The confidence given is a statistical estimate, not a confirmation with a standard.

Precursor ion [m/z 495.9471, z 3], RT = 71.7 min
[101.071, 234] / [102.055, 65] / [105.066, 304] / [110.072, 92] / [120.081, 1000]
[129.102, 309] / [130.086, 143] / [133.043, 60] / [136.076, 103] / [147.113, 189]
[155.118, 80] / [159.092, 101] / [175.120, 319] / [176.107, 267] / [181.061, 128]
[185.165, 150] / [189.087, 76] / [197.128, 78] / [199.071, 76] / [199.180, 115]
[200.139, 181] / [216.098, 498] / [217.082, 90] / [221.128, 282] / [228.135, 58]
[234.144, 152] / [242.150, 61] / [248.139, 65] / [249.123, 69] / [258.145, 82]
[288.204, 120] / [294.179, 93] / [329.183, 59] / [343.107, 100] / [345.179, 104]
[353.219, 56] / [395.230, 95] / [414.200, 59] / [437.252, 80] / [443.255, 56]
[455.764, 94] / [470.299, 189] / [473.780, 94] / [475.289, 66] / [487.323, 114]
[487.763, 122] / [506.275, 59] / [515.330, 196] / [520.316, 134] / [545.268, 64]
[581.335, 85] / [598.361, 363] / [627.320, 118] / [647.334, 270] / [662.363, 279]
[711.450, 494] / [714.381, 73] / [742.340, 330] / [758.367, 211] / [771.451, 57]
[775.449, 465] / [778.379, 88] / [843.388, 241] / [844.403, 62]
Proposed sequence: KLEVQLQD[Carbamidomethyl]LQSK, probable, 90%
Modifications: carbamidomethylation on D8 | Calculated monoisotopic mass: 1484.8199 Da | Explained intensity: 30% | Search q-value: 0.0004 | Taxon: Mus musculus | Order taken from the database: K1-V4, L9-Q10
Explained peaks:
  711.450 b6
  598.361 b5
  129.102 y1-H2O
  647.334 y5
  101.071 Imm-Q
  758.367 y6-NH3
  470.299 b4
  147.113 y1
  234.144 y2
  130.086 y1-NH3
  345.179 y3-NH3
  581.335 b5-NH3
  475.289 y4
  102.055 Imm-E
  329.183 internal LQS
  414.200 internal LQD[Carbamidomethyl]
  506.275 b8++
  353.219 b3-H2O

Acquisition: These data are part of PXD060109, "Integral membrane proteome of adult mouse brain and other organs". The specimen is from Mus musculus. Label-free quantitative proteomics of integral membrane fractions from brain and other organs of adult wild-type mice, used to compare the abundance of calcium transport systems (PMCA, NCX, SERCA) across tissues. There is one run per tissue. Proteins were subjected to digestion with trypsin.